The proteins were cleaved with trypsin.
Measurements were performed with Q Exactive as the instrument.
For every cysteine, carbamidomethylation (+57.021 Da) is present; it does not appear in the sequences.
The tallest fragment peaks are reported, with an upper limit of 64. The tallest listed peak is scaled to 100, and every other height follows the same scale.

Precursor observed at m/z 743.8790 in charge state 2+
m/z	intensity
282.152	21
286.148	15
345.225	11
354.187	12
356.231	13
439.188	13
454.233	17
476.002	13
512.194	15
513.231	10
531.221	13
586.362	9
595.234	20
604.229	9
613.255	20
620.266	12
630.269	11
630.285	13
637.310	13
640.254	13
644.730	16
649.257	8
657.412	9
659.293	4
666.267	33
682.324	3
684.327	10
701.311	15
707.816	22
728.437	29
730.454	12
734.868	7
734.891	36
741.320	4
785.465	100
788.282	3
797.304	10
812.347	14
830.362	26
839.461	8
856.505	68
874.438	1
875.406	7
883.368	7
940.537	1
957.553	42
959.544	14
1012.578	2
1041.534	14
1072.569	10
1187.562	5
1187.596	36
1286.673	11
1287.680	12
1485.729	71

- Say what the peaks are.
  y(3) at 345.225, y(5) at 586.362, y(6) at 657.412, y(7) at 728.437, y(8) at 785.465, y(9) at 856.505, y(10) at 957.553, y(11) at 1072.569, y(12) at 1187.596, y(13) at 1286.673, b(9) at 830.362, y(9)-NH3 at 839.461, y(10)-NH3 at 940.537, b(5)-H2O at 512.194, b(6)-H2O at 613.255, b(9)-H2O at 812.347, b(10)-H2O at 883.368, precursor-H2O++ at 734.868, y(13) isotope at 1287.680

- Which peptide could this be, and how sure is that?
  1. EAVDDTAGAAQIVAR - very strong

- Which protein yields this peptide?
  Uncharacterized protein (CHLRE_06g261800v5, A0A2K3DMS7), residues 186 to 200.

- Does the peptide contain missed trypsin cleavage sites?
  No missed sites.

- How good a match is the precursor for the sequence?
  We calculate m/z 743.8784, so the error is +0.7 ppm.

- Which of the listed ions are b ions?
  b9.